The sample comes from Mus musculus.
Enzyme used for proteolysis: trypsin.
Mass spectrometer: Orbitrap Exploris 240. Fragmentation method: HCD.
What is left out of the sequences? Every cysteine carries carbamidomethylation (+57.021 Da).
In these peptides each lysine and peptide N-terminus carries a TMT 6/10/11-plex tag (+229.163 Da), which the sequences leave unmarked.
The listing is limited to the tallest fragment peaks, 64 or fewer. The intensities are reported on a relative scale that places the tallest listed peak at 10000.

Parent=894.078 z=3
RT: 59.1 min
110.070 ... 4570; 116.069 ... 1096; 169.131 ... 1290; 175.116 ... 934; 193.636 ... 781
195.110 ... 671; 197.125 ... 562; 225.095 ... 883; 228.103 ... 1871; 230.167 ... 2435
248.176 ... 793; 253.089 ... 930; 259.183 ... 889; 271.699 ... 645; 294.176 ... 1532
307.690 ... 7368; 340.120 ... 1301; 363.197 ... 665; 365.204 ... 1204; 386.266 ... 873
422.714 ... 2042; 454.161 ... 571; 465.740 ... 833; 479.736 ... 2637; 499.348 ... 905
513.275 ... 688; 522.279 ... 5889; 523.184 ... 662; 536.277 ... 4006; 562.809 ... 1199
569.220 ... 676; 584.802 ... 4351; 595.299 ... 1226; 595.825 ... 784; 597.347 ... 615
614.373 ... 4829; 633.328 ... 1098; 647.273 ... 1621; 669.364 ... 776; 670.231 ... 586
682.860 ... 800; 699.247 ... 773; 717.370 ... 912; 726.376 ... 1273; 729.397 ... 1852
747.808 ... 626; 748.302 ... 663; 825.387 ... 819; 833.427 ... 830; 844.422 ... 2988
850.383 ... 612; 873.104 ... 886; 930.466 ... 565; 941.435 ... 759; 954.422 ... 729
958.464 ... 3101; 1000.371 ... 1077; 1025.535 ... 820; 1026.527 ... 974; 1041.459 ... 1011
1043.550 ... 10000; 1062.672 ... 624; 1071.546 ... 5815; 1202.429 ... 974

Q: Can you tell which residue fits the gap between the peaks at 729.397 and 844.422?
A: A gap of 115.025 fits asparagine (N) with deamidation, residue mass 115.027.

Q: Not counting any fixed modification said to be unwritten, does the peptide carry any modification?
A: Yes. Modification(s): deamidation on N3 and deamidation on N5.

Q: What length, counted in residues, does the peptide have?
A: Length: 23 residues.

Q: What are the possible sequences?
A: RLN(+0.98)DN(+0.98)GGLPPVSVDTEESHDSNP (prob. 0.99)

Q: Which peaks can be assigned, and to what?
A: 110.070 immonium H, 116.069 y1, 169.131 internal PV-CO, 193.636 b1^2, 195.110 internal PP, 197.125 internal PV, 225.095 internal SH, 230.167 whole tag, 253.089 internal HD, 294.176 internal PPV, 307.690 b3^2, 340.120 internal SHD, 365.204 b4^2, 386.266 b1, 422.714 b5^2, 454.161 internal HDSN, 479.736 b7^2, 499.348 b2, 536.277 b8^2, 569.220 y5, 584.802 b9^2, 595.299 internal PPVSVD, 597.347 b3-NH3, 614.373 b3, 633.328 b10^2, 682.860 b11^2, 717.370 b12-H2O^2, 726.376 b12^2, 729.397 b4, 747.808 y14-H2O^2, 748.302 y14-NH3^2, 833.427 b14^2, 844.422 b5, 930.466 a7, 941.435 b7-NH3, 958.464 b7, 1043.550 a8, 1071.546 b8

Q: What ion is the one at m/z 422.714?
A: The signal at m/z 422.714 corresponds to b5^2, namely the first 5 residues (RLNDN), charge 2+.

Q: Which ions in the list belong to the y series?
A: y1 and y5.